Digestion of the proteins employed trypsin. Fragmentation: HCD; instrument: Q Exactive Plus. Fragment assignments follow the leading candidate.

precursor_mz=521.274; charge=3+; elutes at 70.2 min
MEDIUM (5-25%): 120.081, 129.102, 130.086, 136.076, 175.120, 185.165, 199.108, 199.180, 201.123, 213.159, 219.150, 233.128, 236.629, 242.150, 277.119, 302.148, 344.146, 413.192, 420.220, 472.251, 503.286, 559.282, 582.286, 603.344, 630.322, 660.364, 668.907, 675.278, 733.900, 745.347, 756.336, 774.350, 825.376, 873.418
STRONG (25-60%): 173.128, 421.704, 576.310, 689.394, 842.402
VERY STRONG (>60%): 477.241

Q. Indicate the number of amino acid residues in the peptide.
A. Peptide length = 15 residues.

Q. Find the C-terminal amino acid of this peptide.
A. That is arginine (R).

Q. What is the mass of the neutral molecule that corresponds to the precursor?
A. Take the m/z, subtract 1.00728, multiply what remains by 3, and you get 1560.800 Da.

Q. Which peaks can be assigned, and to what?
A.
y1 175.120
y4 420.220
y5 477.241
y6 576.310
y7 689.394
b6 675.278
b7 774.350
b8 873.418
y6-NH3 559.282
b7-H2O 756.336
internal DID 344.146

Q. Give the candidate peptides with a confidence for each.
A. TTDIDEVVLVGGSTR
Est. probability: 99%

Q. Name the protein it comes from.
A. Bip (GL50803_0017121, A0A644F4P9, Giardia intestinalis), residues 358 to 372.